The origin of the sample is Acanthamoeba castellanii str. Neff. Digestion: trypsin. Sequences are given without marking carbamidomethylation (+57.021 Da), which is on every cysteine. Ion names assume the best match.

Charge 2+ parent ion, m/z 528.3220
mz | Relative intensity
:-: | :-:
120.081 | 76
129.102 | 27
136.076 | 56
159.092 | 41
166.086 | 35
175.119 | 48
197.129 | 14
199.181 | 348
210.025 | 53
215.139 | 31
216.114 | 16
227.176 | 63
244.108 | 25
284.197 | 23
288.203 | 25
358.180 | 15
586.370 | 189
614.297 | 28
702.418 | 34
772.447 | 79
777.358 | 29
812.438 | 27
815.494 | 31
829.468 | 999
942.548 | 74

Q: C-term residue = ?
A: The residue is arginine (R).

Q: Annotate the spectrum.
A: 159.092 -> imm W | 175.119 -> y1 | 199.181 -> a2 | 216.114 -> int GW-CO | 227.176 -> b2 | 244.108 -> int GW | 284.197 -> b3 | 288.203 -> y2 | 586.370 -> y5 | 772.447 -> y6 | 812.438 -> y7-NH3 | 829.468 -> y7 | 942.548 -> y8

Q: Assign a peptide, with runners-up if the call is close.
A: LIGWGQILR (prob. 99%)

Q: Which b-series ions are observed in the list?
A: b2 and b3.

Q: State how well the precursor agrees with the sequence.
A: The calculated m/z is 528.3217, so the error is +0.7 ppm.

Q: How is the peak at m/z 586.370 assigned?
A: m/z 586.370 = y5; the last 5 residues (GQILR), charge 1+.